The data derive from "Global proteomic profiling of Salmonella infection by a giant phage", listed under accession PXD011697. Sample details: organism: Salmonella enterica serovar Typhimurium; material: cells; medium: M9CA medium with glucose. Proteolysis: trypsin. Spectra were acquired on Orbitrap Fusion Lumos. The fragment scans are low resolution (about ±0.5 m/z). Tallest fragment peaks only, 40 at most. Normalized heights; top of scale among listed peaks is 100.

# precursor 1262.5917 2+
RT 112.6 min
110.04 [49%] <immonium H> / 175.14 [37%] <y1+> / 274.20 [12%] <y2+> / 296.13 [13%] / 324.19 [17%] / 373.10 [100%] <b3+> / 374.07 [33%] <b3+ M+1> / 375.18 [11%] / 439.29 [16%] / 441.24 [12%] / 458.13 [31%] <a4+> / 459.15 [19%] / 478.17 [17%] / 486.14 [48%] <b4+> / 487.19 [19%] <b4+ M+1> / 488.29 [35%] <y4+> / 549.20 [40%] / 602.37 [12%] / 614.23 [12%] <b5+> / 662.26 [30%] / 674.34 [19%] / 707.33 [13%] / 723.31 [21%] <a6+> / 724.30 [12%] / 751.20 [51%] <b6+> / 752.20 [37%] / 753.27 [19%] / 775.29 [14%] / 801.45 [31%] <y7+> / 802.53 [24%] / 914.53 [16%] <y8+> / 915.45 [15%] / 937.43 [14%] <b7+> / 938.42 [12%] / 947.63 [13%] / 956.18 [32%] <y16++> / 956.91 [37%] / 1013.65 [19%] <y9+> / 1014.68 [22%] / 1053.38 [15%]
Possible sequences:
- C(pyrocam)DNLQHWDTENDVLSLLDVVR - 0.70